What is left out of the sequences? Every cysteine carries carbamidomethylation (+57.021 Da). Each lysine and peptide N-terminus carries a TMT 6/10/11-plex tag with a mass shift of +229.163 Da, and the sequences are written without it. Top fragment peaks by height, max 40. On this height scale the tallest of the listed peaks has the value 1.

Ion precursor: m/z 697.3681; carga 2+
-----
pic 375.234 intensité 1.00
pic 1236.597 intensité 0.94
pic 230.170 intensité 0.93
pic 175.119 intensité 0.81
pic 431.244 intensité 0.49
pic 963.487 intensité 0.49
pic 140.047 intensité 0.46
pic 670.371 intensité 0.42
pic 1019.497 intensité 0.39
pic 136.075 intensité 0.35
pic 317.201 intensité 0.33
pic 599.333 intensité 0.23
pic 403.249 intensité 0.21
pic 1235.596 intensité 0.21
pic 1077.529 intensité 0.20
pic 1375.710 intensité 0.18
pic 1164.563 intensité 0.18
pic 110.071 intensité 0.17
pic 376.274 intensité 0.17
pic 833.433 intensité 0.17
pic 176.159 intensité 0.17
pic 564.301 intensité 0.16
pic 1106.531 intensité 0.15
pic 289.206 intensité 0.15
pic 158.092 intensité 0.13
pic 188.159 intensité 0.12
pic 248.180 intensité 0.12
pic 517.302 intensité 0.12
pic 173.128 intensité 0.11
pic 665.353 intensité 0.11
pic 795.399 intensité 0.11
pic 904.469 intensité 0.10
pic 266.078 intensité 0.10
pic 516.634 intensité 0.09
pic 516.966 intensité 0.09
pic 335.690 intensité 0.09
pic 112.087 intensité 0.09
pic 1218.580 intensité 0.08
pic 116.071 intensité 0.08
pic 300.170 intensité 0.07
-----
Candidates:
1. SNPAAYADSIR (confidence 0.99)
Modified residues: only the fixed ones
Elemental formula: C57[13C]4H97N16[15N]O20
Calculated monoisotopic mass: 1392.7200 Da
Intensity explained: 64%
Source protein: Uncharacterized protein (NEMVEDRAFT_v1g199730, A7RNJ0)
Protein positions: 209-219
Order not fixed by the main ion series: P3-A4
Fragment annotation: 375.234 [y3], 230.170 [tag ion], 175.119 [y1], 431.244 [b2], 963.487 [y9], 670.371 [b5], 1019.497 [b8], 136.075 [imm. Y], 317.201 [b1], 599.333 [b4], 403.249 [a2], 1077.529 [y10], 833.433 [b6], 1106.531 [b9], 289.206 [a1], 158.092 [y1-NH3], 795.399 [y7], 904.469 [b7], 112.087 [imm. R-NH3]

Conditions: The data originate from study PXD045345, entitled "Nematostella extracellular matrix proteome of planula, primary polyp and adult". This sample is of Nematostella vectensis origin. The sample: material: decellularized mesoglea (extracellular matrix). The proteins underwent trypsin digestion. Source instrument: Q Exactive.